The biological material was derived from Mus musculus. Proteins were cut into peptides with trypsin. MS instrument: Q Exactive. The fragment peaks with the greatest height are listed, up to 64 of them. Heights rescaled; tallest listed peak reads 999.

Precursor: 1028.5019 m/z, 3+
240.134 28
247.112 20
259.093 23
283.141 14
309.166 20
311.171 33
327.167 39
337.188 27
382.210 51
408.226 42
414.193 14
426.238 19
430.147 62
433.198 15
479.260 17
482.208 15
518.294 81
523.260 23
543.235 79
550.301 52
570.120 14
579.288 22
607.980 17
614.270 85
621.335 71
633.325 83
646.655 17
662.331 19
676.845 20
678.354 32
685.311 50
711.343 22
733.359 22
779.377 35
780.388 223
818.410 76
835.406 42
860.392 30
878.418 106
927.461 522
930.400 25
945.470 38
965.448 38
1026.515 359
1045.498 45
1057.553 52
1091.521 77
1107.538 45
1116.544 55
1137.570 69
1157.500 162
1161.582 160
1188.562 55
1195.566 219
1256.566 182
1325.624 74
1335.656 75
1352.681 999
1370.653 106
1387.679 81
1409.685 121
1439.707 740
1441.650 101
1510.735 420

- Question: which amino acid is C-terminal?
  K (lysine).

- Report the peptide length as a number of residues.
  The peptide is 31 residues long.

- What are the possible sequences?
  AAAPAPAAGPGQMSFTFASPTQVFFDSANVK
Confidence: 0.99
Competing matches: none

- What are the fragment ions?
  240.134  int(AAP)
283.141  int(PGQ)
311.171  b4
327.167  int(PTQ)
337.188  int(APAP)
382.210  b5
408.226  int(PAPAA)
479.260  b6
518.294  y5
550.301  b7
621.335  b8
633.325  y6
676.845  y12^2
678.354  b9
711.343  y13-18^2
780.388  y7
927.461  y8
1026.515  y9
1091.521  b13
1137.570  y10-17
1325.624  b15
1335.656  y12-17
1352.681  y12
1439.707  y13
1510.735  y14

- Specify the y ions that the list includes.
  y5, y6, y7, y8, y9, y12, y13 and y14.

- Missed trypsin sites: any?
  No missed cleavages.

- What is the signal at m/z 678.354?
  Peak at m/z 678.354, assigned b9: the first 9 residues (AAAPAPAAG), charge 1+.